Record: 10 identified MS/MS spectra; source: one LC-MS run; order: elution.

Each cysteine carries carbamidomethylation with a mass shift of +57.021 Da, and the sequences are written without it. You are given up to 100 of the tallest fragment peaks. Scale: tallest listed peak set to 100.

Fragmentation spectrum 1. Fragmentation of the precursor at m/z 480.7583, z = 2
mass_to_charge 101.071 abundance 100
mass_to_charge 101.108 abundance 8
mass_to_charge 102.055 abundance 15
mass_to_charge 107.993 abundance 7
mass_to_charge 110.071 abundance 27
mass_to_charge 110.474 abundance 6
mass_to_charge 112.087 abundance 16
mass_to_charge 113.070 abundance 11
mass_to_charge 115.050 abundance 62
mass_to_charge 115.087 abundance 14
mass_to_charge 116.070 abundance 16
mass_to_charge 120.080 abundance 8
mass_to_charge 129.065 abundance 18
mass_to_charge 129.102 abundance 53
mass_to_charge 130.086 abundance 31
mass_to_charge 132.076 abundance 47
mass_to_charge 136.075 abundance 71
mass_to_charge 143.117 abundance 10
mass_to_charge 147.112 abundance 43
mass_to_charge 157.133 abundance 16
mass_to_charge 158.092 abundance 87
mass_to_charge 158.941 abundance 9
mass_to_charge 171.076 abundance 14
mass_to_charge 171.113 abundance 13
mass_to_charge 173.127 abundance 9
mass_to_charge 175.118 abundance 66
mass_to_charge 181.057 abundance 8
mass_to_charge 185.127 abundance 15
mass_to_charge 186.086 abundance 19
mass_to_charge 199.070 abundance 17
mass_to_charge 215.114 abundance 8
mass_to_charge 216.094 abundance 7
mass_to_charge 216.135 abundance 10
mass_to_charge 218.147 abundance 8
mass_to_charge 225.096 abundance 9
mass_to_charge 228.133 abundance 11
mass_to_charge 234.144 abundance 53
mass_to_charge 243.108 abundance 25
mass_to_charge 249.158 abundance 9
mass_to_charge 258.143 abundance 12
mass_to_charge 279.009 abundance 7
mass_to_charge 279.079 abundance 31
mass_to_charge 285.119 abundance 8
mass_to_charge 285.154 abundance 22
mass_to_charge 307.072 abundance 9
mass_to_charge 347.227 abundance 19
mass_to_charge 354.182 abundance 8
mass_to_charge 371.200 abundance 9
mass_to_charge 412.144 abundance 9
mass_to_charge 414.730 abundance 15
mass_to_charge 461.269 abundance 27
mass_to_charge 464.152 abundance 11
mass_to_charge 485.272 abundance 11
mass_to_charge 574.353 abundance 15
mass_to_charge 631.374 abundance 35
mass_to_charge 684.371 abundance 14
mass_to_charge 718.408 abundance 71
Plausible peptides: {"GGQSGLNLSK": 0.99}
Chemical formula: C39H69N13O15
Precursor error: -1.6 ppm
Share of listed intensity explained: 47%
Order taken from the database: none
Annotation:
m/z 147.112: y1
m/z 234.144: y2
m/z 347.227: y3
m/z 461.269: y4
m/z 574.353: y5
m/z 631.374: y6
m/z 718.408: y7
m/z 115.050: b2
m/z 243.108: b3
m/z 129.102: y1-H2O
m/z 130.086: y1-NH3
m/z 216.135: y2-H2O
m/z 414.730: y8-H2O++
m/z 225.096: b3-H2O
m/z 215.114: a3
m/z 258.143: int. SGL
m/z 285.154: int. GLN
m/z 101.071: imm(Q)
m/z 101.108: imm(K)

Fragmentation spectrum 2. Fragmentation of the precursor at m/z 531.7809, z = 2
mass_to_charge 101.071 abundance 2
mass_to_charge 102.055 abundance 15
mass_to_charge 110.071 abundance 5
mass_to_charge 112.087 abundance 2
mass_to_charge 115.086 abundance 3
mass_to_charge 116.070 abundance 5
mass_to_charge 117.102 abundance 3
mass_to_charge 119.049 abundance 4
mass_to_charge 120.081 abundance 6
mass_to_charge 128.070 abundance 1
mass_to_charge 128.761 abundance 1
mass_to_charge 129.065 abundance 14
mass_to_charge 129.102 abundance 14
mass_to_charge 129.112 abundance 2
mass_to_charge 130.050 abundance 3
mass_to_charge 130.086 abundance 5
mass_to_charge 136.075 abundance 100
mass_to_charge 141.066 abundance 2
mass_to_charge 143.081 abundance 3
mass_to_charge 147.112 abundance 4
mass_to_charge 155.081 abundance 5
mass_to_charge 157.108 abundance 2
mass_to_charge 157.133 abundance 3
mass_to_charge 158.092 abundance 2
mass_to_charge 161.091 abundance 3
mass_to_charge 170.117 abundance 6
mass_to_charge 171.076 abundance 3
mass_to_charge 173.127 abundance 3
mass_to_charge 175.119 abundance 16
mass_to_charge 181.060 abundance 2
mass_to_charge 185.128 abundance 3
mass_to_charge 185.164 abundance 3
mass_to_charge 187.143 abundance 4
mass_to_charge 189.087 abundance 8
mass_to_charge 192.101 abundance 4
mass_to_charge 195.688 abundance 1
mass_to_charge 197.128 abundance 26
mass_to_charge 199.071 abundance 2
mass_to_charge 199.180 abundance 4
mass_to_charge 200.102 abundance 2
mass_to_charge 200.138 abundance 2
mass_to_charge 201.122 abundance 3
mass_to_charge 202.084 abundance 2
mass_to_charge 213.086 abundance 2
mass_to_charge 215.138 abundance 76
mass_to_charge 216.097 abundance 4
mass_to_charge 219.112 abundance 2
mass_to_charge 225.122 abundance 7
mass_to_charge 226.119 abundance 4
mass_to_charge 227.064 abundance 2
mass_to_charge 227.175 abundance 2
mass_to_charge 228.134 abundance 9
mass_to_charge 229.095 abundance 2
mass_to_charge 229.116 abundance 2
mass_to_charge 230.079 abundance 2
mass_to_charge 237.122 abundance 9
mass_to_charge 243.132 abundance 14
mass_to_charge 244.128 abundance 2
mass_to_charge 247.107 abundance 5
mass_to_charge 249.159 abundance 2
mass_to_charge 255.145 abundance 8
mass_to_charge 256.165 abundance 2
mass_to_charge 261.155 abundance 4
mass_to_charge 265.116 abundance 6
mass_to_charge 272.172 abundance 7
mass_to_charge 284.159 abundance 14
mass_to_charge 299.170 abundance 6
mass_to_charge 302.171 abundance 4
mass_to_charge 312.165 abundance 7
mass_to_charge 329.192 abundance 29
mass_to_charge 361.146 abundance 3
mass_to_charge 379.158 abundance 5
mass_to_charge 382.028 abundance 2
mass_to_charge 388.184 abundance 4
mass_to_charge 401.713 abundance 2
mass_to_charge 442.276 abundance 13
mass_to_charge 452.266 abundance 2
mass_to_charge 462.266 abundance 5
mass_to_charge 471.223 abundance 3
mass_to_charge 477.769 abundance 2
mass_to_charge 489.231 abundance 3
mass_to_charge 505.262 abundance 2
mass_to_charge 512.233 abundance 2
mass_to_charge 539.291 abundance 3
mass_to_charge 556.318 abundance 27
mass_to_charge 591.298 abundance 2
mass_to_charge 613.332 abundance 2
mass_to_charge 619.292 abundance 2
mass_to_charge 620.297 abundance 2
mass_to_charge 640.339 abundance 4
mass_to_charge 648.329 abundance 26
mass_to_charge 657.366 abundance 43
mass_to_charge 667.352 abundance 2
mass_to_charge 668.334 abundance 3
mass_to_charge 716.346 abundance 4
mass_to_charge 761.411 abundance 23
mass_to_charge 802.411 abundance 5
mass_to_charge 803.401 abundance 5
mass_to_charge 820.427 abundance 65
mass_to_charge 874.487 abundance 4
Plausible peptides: {"EIYTNLGPR": 0.99}
Chemical formula: C47H75N13O15
Precursor error: -3.1 ppm
Share of listed intensity explained: 63%
Order taken from the database: E1-I2
Annotation:
m/z 175.119: y1
m/z 272.172: y2
m/z 329.192: y3
m/z 442.276: y4
m/z 556.318: y5
m/z 657.366: y6
m/z 820.427: y7
m/z 243.132: b2
m/z 157.108: y1-H2O
m/z 158.092: y1-NH3
m/z 255.145: y2-NH3
m/z 312.165: y3-NH3
m/z 539.291: y5-NH3
m/z 640.339: y6-NH3
m/z 802.411: y7-H2O
m/z 803.401: y7-NH3
m/z 401.713: y7-H2O++
m/z 225.122: b2-H2O
m/z 388.184: b3-H2O
m/z 489.231: b4-H2O
m/z 102.055: a1
m/z 215.138: a2
m/z 155.081: int. GP
m/z 200.138: int. NL-CO
m/z 216.097: int. TN
m/z 228.134: int. NL
m/z 237.122: int. YT-CO
m/z 247.107: int. YT-H2O
m/z 265.116: int. YT
m/z 379.158: int. YTN
m/z 112.087: imm(R-NH3)
m/z 129.112: imm(R)
m/z 136.075: imm(Y)
Another precursor seems to contribute: STIIGESISR [z=2] - b2 189.087, b3 302.171, y4 462.266, y6 648.329, y7 761.411

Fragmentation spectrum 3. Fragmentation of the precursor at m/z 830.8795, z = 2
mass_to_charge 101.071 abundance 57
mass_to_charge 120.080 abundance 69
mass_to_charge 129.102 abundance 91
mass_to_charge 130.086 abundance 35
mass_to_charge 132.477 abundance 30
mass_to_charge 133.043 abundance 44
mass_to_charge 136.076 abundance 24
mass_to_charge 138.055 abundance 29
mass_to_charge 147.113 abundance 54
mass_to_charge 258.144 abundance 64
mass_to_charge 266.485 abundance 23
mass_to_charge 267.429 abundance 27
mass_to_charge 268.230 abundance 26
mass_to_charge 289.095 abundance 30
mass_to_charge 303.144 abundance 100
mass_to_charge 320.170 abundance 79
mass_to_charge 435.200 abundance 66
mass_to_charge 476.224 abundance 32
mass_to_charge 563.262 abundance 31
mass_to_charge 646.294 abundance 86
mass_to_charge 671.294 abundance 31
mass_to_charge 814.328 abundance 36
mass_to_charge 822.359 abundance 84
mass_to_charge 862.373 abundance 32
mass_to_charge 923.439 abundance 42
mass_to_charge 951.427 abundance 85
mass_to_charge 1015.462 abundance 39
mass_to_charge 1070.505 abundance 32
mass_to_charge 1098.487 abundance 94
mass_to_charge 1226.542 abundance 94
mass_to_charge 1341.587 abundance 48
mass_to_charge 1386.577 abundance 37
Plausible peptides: {"YRPNDFSAFQCQK": 0.99}
Chemical formula: C73H105N21O22S
Precursor error: -1.2 ppm
Share of listed intensity explained: 90%
Order taken from the database: Y1-R2, P3-D5, F6-A8
Annotation:
m/z 147.113: y1
m/z 435.200: y3
m/z 563.262: y4
m/z 1015.462: y8
m/z 1341.587: y11
m/z 671.294: y11++
m/z 320.170: b2
m/z 646.294: b5
m/z 951.427: b8
m/z 476.224: b8++
m/z 1098.487: b9
m/z 1226.542: b10
m/z 1386.577: b11
m/z 129.102: y1-H2O
m/z 130.086: y1-NH3
m/z 258.144: y2-NH3
m/z 303.144: b2-NH3
m/z 862.373: b7-H2O
m/z 923.439: a8
m/z 1070.505: a9
m/z 822.359: parent-NH3++
m/z 289.095: int. QC
m/z 101.071: imm(Q)
m/z 120.080: imm(F)
m/z 133.043: imm(C(cam))
m/z 136.076: imm(Y)

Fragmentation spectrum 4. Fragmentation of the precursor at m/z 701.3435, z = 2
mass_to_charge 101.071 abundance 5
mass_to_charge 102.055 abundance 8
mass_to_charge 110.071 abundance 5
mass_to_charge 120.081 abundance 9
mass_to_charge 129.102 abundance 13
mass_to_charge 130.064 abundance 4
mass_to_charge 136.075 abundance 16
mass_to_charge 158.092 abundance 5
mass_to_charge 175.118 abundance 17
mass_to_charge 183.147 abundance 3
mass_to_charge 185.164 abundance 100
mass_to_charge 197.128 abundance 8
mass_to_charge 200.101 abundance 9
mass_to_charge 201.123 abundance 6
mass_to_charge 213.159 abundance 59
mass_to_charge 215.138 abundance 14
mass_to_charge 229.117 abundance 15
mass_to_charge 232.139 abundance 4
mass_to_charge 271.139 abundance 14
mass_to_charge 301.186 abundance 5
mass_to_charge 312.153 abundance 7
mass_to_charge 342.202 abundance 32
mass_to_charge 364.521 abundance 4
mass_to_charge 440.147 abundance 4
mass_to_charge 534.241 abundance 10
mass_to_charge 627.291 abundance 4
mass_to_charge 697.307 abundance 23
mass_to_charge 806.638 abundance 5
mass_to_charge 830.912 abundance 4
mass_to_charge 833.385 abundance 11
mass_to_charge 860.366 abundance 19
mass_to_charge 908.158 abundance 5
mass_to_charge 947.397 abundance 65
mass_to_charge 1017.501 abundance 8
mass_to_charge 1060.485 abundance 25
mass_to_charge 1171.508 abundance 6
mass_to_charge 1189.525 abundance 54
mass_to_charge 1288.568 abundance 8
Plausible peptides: {"IVEISYYNMNR": 0.99}
Chemical formula: C62H96N16O19S
Precursor error: -2.4 ppm
Share of listed intensity explained: 75%
Order taken from the database: I1-V2, N8-N10
Annotation:
m/z 175.118: y1
m/z 534.241: y4
m/z 697.307: y5
m/z 860.366: y6
m/z 947.397: y7
m/z 1060.485: y8
m/z 1189.525: y9
m/z 213.159: b2
m/z 342.202: b3
m/z 158.092: y1-NH3
m/z 1171.508: y9-H2O
m/z 185.164: a2
m/z 201.123: int. IS
m/z 229.117: int. VE
m/z 102.055: imm(E)
m/z 136.075: imm(Y)

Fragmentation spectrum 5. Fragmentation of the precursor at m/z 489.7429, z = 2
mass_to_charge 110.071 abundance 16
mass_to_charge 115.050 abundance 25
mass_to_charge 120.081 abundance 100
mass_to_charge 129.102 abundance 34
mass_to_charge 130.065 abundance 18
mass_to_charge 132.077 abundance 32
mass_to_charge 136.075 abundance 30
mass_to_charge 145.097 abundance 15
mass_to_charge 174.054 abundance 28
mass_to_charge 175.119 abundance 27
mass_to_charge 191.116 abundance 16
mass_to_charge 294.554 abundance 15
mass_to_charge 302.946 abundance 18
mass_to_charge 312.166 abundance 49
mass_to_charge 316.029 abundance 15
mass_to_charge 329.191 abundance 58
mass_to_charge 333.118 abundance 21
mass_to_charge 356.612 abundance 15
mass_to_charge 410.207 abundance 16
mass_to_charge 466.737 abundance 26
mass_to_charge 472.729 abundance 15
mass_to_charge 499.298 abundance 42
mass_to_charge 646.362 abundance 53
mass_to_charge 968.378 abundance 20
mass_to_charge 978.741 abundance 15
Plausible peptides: {"NAM(ox)RISDR": 0.85, "anything else": 0.15}
Chemical formula: C37H67N15O14S
Precursor error: -0.0 ppm
Share of listed intensity explained: 14%
Order taken from the database: N1-M3, R4-D7
Annotation:
m/z 175.119: y1
m/z 646.362: y5
m/z 333.118: b3

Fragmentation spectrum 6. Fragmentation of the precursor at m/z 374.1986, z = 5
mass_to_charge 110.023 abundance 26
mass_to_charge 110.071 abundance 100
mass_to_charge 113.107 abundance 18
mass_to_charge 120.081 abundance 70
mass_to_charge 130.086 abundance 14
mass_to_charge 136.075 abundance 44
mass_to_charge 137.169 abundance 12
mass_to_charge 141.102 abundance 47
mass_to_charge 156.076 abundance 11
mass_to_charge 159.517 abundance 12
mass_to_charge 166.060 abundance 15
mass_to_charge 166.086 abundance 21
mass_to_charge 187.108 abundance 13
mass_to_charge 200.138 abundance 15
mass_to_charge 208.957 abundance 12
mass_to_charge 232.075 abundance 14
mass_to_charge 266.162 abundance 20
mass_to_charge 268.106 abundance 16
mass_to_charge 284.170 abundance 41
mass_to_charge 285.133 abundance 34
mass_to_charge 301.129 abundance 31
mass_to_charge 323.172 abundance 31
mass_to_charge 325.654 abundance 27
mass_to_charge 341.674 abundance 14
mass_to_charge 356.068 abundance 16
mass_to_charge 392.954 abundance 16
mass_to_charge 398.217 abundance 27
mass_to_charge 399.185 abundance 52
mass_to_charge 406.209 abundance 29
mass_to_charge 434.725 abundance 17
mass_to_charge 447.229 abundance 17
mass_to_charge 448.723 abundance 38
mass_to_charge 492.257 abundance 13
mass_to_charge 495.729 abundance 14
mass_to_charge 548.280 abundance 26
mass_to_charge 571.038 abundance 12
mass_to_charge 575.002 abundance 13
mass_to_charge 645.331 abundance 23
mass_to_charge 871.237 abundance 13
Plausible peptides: {"NIFHLFHDVVPTYHK": 0.90}
Chemical formula: C90H127N23O21
Precursor error: -0.6 ppm
Share of listed intensity explained: 44%
Order taken from the database: N1-V10, H14-K15
Annotation:
m/z 284.170: y2
m/z 447.229: y3
m/z 548.280: y4
m/z 645.331: y5
m/z 323.172: y5++
m/z 130.086: y1-NH3
m/z 266.162: y2-H2O
m/z 200.138: a2
m/z 398.217: int. IFH
m/z 110.071: imm(H)
m/z 120.081: imm(F)
m/z 136.075: imm(Y)

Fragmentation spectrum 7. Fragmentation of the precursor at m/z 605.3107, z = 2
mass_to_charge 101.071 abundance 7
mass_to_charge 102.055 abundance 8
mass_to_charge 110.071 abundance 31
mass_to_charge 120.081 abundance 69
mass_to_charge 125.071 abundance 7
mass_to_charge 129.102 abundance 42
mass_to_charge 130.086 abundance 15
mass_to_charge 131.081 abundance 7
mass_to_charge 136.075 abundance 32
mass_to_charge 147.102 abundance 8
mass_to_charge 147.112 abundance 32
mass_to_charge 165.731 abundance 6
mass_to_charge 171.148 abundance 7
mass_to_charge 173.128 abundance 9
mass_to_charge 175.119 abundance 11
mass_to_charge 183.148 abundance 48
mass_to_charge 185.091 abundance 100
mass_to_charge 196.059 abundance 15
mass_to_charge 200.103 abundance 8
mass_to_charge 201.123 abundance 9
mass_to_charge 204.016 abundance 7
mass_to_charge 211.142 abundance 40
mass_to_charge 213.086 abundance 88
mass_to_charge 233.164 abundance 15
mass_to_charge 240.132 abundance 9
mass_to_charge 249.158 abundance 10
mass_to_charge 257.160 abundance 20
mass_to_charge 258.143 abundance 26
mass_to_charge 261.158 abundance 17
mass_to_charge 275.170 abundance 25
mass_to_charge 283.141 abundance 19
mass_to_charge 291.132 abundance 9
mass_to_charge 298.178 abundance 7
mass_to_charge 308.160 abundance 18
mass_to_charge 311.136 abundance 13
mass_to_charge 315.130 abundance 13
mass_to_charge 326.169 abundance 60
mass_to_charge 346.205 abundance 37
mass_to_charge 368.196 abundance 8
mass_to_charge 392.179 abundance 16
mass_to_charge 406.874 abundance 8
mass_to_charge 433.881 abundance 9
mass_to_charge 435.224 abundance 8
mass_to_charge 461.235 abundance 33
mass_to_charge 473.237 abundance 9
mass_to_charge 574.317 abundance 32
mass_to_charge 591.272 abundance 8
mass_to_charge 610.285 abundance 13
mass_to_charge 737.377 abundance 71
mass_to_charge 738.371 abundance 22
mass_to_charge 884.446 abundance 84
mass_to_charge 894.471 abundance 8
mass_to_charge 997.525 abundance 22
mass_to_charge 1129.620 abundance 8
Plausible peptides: {"DPLFYLDAQK": 0.99}
Chemical formula: C57H84N12O17
Precursor error: -0.7 ppm
Share of listed intensity explained: 81%
Order taken from the database: D1-P2
Annotation:
m/z 147.112: y1
m/z 275.170: y2
m/z 346.205: y3
m/z 461.235: y4
m/z 574.317: y5
m/z 737.377: y6
m/z 884.446: y7
m/z 997.525: y8
m/z 213.086: b2
m/z 326.169: b3
m/z 473.237: b4
m/z 129.102: y1-H2O
m/z 130.086: y1-NH3
m/z 257.160: y2-H2O
m/z 258.143: y2-NH3
m/z 308.160: b3-H2O
m/z 185.091: a2
m/z 298.178: a3
m/z 183.148: int. PL-CO
m/z 200.103: int. AQ
m/z 211.142: int. PL
m/z 233.164: int. LF-CO
m/z 261.158: int. LF
m/z 283.141: int. FY-CO
m/z 311.136: int. FY
m/z 315.130: int. DAQ
m/z 392.179: int. YLD
m/z 101.071: imm(Q)
m/z 120.081: imm(F)
m/z 136.075: imm(Y)

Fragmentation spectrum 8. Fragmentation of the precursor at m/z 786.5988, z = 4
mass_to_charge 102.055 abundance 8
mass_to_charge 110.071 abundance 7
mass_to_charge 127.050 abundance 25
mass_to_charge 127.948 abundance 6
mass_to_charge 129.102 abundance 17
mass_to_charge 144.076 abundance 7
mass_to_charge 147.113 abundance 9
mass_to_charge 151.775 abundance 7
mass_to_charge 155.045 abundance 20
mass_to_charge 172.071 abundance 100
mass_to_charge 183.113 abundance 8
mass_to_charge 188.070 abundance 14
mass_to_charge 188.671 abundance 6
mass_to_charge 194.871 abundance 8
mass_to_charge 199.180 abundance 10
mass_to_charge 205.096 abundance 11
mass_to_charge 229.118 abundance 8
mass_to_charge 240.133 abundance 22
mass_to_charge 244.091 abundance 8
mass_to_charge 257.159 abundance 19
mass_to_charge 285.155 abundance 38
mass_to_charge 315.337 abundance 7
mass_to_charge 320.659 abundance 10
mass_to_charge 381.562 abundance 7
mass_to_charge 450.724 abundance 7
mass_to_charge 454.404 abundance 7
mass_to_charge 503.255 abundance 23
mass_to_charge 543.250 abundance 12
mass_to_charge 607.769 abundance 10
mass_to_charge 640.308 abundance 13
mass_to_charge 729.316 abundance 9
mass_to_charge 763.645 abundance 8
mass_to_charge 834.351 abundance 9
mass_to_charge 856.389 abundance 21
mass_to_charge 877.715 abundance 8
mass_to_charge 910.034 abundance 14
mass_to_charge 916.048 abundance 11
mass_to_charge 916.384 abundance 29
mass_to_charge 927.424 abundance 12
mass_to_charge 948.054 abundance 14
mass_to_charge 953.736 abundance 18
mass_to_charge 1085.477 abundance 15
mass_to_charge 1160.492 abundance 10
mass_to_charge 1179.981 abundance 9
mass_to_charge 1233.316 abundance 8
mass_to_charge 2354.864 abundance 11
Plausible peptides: {"GNILDMVLREDGEDENEEGTASEHGGQNK": 0.90}
Chemical formula: C125H199N39O54S
Precursor error: -2.7 ppm
Share of listed intensity explained: 65%
Order taken from the database: G1-N2, M6-E15, N16-E17, G19-T20, S22-E23, G25-N28
Annotation:
m/z 147.113: y1
m/z 503.255: y5
m/z 640.308: y6
m/z 320.659: y6++
m/z 856.389: y8
m/z 927.424: y9
m/z 1085.477: y11
m/z 543.250: y11++
m/z 607.769: y12++
m/z 729.316: y14++
m/z 877.715: y24+++
m/z 916.048: y25+++
m/z 953.736: y26+++
m/z 172.071: b2
m/z 285.155: b3
m/z 129.102: y1-H2O
m/z 155.045: b2-NH3
m/z 144.076: a2
m/z 257.159: a3
m/z 229.118: int. LD
m/z 244.091: int. EN
m/z 102.055: imm(E)
m/z 110.071: imm(H)
m/z 916.384: y25+++ M+1

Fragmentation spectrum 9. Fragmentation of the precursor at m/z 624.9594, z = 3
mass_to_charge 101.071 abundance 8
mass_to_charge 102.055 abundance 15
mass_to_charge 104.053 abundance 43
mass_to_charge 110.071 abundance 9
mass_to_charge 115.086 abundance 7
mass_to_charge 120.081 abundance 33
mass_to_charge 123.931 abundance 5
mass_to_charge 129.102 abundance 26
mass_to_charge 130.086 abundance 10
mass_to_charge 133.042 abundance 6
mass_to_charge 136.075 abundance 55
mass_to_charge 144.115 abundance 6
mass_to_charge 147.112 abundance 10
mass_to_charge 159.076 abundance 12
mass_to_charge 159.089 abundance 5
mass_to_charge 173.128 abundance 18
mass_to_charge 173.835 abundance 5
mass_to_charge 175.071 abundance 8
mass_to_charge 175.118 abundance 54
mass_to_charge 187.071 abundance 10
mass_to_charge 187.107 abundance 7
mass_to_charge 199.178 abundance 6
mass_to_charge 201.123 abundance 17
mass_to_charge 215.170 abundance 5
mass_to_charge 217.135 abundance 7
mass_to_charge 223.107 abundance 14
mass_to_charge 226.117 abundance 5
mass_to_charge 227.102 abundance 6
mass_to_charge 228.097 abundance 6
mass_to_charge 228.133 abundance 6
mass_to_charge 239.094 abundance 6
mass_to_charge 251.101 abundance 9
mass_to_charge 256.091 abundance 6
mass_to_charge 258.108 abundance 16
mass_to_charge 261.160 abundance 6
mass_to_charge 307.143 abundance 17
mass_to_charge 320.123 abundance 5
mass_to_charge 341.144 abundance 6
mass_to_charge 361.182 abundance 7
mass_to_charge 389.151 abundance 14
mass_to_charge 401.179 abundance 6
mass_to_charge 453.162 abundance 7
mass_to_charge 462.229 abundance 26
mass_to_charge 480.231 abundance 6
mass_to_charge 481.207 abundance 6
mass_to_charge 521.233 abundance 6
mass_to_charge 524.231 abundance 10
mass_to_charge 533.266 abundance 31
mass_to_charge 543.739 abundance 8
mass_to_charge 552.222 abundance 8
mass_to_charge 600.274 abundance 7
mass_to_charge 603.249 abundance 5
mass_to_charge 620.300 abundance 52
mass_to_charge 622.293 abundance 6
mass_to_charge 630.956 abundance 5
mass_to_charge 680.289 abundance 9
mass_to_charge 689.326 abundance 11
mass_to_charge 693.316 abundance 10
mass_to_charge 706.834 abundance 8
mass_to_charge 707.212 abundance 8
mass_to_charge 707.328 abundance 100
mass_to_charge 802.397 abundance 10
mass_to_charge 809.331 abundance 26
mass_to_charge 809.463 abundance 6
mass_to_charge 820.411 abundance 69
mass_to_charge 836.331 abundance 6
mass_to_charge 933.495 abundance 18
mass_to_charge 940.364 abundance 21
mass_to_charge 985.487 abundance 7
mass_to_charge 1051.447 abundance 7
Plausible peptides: {"YSSDVQEMILSSATADR": 0.99}
Chemical formula: C77H125N21O31S
Precursor error: -0.4 ppm
Share of listed intensity explained: 67%
Order taken from the database: Y1-S2, S3-D4, A15-D16
Annotation:
m/z 175.118: y1
m/z 361.182: y3
m/z 462.229: y4
m/z 533.266: y5
m/z 620.300: y6
m/z 707.328: y7
m/z 820.411: y8
m/z 933.495: y9
m/z 251.101: b2
m/z 453.162: b4
m/z 552.222: b5
m/z 680.289: b6
m/z 809.331: b7
m/z 940.364: b8
m/z 802.397: y8-H2O
m/z 320.123: b3-H2O
m/z 223.107: a2
m/z 524.231: a5
m/z 159.076: int. SA
m/z 173.128: int. LS-CO
m/z 175.071: int. SS
m/z 187.071: int. AD
m/z 201.123: int. LS
m/z 228.133: int. VQ
m/z 258.108: int. QE
m/z 101.071: imm(Q)
m/z 102.055: imm(E)
m/z 104.053: imm(M)
m/z 136.075: imm(Y)

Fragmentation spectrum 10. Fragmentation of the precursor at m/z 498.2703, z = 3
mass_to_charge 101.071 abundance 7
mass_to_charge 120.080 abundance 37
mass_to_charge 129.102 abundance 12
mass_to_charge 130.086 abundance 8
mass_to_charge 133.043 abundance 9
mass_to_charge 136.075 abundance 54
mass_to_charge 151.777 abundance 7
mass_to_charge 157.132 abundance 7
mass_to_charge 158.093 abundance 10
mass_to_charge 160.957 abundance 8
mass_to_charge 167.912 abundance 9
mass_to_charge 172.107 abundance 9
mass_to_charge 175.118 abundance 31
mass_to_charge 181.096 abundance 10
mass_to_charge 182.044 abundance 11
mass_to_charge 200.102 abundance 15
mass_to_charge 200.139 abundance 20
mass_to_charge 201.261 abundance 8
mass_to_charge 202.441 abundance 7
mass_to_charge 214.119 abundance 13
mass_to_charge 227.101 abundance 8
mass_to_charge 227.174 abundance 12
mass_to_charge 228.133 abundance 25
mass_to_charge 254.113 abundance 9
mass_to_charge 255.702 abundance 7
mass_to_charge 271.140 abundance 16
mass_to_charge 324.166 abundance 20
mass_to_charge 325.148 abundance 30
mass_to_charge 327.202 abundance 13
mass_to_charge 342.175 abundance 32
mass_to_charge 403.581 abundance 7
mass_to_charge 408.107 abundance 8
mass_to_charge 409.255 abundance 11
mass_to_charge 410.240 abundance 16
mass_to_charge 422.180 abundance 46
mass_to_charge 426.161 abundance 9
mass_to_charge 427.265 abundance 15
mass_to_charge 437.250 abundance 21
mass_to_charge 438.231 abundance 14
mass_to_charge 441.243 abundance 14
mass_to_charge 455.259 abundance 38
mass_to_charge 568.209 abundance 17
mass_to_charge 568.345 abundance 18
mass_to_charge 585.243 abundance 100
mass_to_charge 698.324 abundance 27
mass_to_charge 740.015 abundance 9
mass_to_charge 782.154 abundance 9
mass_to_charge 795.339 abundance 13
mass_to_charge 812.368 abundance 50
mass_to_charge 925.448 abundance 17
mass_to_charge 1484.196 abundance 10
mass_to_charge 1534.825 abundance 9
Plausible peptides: {"QAAAIILNIYCSR": 0.99}
Chemical formula: C65H109N19O19S
Precursor error: +1.5 ppm
Share of listed intensity explained: 73%
Order taken from the database: Q1-A2, C11-S12
Annotation:
m/z 175.118: y1
m/z 422.180: y3
m/z 585.243: y4
m/z 698.324: y5
m/z 812.368: y6
m/z 925.448: y7
m/z 200.102: b2
m/z 271.140: b3
m/z 342.175: b4
m/z 455.259: b5
m/z 568.345: b6
m/z 158.093: y1-NH3
m/z 795.339: y6-NH3
m/z 254.113: b3-NH3
m/z 324.166: b4-H2O
m/z 325.148: b4-NH3
m/z 437.250: b5-H2O
m/z 438.231: b5-NH3
m/z 101.071: a1
m/z 172.107: a2
m/z 427.265: a5
m/z 200.139: int. LN-CO
m/z 214.119: int. AAA
m/z 227.174: int. II
m/z 228.133: int. LN
m/z 327.202: int. AAAI
m/z 133.043: imm(C(cam))
m/z 136.075: imm(Y)

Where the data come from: Sample origin: Homo sapiens. Sample details: strain: 293FT; material: cells; genotype: Flag-TMEM216 expression; treatment: Flag pull-down, bait TMEM216; extract: anti-Flag affinity eluate, SDS-PAGE gel band. enzyme=trypsin. Mass spectrometer Q Exactive, fragmentation HCD.